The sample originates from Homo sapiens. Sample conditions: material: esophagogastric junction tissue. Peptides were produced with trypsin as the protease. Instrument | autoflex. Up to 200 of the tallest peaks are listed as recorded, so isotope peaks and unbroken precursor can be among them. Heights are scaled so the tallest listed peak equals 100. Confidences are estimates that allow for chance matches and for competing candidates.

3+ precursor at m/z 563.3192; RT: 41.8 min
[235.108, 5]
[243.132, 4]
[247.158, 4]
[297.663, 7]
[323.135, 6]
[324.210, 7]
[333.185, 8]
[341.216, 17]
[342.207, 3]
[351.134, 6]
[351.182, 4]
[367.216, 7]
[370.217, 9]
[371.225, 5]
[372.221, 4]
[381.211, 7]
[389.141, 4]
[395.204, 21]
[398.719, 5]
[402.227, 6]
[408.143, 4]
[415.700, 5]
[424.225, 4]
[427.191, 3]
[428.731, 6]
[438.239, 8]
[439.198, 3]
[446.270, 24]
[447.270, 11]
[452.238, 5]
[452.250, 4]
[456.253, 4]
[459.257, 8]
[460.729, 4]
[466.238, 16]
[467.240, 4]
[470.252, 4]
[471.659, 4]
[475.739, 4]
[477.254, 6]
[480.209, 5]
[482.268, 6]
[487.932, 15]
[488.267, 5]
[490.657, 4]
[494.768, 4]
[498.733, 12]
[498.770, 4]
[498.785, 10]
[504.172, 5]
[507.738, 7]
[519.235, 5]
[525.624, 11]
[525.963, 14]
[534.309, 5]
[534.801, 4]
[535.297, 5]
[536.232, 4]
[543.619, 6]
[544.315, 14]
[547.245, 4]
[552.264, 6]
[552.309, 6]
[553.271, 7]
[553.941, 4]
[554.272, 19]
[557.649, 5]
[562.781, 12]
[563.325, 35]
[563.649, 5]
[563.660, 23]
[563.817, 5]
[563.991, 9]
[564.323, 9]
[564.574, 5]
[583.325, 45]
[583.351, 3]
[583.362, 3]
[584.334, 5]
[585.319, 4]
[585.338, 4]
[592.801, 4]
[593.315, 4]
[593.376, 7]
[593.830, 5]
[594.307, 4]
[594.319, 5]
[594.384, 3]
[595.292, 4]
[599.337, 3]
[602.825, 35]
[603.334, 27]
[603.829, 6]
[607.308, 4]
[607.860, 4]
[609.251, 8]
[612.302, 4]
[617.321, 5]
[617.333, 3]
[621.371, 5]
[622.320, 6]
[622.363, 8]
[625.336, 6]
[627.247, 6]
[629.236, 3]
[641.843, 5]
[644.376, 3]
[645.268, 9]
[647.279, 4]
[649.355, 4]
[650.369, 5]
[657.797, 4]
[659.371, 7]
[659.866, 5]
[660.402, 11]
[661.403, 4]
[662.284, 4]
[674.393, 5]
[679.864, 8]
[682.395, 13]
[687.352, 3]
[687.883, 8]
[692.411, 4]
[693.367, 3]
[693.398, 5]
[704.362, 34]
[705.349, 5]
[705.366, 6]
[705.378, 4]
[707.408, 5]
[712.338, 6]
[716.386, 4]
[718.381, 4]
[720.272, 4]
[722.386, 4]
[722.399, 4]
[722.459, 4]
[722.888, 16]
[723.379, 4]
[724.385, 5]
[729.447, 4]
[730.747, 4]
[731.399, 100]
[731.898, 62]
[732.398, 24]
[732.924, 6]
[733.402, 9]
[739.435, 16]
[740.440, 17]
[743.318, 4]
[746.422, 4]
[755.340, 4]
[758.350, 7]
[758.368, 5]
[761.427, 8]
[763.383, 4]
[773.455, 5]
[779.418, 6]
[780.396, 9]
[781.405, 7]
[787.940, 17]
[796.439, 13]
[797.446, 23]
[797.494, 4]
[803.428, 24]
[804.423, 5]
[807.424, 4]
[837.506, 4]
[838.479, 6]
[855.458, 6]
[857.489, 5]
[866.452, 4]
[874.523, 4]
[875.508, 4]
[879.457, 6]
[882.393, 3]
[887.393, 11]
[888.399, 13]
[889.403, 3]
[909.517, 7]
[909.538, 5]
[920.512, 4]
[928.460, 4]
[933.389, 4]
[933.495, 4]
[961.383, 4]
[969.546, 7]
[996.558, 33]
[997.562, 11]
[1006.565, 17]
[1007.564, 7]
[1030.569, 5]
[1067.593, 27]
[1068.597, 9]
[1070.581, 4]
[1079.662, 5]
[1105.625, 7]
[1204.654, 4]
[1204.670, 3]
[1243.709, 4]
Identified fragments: 333.185 [y3 +SAR] | 446.270 [y4 +L] | 583.325 [y5 +H] | 682.395 [y6 +V] | 796.439 [y7 +N] | 398.719 [y7++] | 909.517 [y8 +I] | 996.558 [y9 +S] | 498.785 [y9++] | 1067.593 [y10 +A] | 534.309 [y10++] | 1204.654 [y11 +H] | 602.825 [y11++] | 659.371 [y12++ +L] | 687.883 [y13++ +G] | 731.399 [y14++ +S] | 487.932 [y14+++] | 787.940 [y15++ +I] | 371.225 [b4] | 621.371 [b6 +LH] | 692.411 [b7 +A] | 1006.565 [b10 +SIN] | 1105.625 [b11 +V] | 779.418 [y7-NH3] | 593.830 [y11-H2O++] | 594.319 [y11-NH3++] | 650.369 [y12-H2O++] | 722.386 [y14-H2O++] | 722.888 [y14-NH3++] | 674.393 [b7-H2O] | 761.427 [b8-H2O] | 381.211 [b8-H2O++] | 874.523 [b9-H2O] | 544.315 [b11-H2O++] | 593.376 [a6] | 557.649 [parent-NH3+++] | 563.325 [parent+++] | 395.204 [SGLH internal] | 447.270 [y4 isotope] | 488.267 [y14+++ isotope] | 563.660 [parent+++ isotope] | 563.991 [parent+++ 2nd isotope] | 564.323 [parent+++ 3rd isotope] | 731.898 [y14++ isotope] | 732.398 [y14++ 2nd isotope] | 997.562 [y9 isotope] | 1007.564 [b10 isotope] | 1068.597 [y10 isotope]
Proposed peptide: LISGLHASINVHLSAR (confidence 99%)
Monoisotopic mass: 1686.9529 Da
Cleavages seen: 13 of 15
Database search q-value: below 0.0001
Source protein: ERO1-like protein alpha (ERO1A, Q96HE7)
Stretches of unproven order: S14-R16
Likely also present: EKEEELEVSFEPPK, 3+, precursor 563.94. Ions: 341.216 [y3] | 645.268 [b5] | 704.362 [y6] | 758.350 [b6] | 803.428 [y7] | 887.393 [b7]